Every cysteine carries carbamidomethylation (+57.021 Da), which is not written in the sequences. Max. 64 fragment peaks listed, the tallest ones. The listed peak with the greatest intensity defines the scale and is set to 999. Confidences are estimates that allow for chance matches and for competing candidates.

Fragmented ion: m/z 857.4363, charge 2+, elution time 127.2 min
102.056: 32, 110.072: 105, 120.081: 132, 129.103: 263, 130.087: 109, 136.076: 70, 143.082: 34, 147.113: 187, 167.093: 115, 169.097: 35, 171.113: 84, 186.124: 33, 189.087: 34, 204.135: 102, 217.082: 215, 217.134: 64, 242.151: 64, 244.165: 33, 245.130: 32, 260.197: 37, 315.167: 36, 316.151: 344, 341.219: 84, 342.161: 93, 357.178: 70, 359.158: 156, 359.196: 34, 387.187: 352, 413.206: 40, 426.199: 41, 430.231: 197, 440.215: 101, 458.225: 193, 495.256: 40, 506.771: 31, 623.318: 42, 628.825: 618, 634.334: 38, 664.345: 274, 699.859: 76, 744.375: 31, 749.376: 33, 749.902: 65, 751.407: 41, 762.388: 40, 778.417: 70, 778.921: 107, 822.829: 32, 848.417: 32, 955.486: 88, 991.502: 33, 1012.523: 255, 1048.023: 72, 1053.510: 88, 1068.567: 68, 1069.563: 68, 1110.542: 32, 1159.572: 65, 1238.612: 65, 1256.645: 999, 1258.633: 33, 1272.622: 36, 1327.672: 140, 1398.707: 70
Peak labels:
| m/z | ion |
|---|---|
| 120.08 | Imm-F |
| 129.10 | y1-18 |
| 130.09 | y1-17 |
| 143.08 | internal-AA |
| 147.11 | y1 |
| 169.10 | internal-AP |
| 171.11 | internal-VA |
| 186.12 | y2-18 |
| 189.09 | a2 |
| 204.14 | y2 |
| 217.08 | b2 |
| 217.13 | internal-PF-28 |
| 242.15 | internal-VAA |
| 245.13 | internal-PF |
| 316.15 | b3 |
| 357.18 | internal-DVAA |
| 387.19 | b4 |
| 430.23 | a5 |
| 440.22 | b5-18 |
| 458.23 | b5 |
| 495.26 | y5 |
| 623.32 | y6 |
| 628.83 | y12^2+ |
| 634.33 | internal-PFGGFK |
| 664.35 | y13^2+ |
| 699.86 | y14^2+ |
| 751.41 | y7 |
| 1012.52 | y10 |
| 1256.65 | y12 |
| 1327.67 | y13 |
| 1398.71 | y14 |
Putative peptide: TDVAAPFGGFKQSGFGK - 99%
Modified residues: none; Molecular formula: C79H116N20O23; Matched intensity: 73%; Species: Homo sapiens; Observed mass: 1712.858 Da

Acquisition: The sample was prepared from Homo sapiens. Sample conditions: method: Q Exactive, LC-MS/MS. The proteins underwent trypsin digestion. Fragment ions were generated by HCD.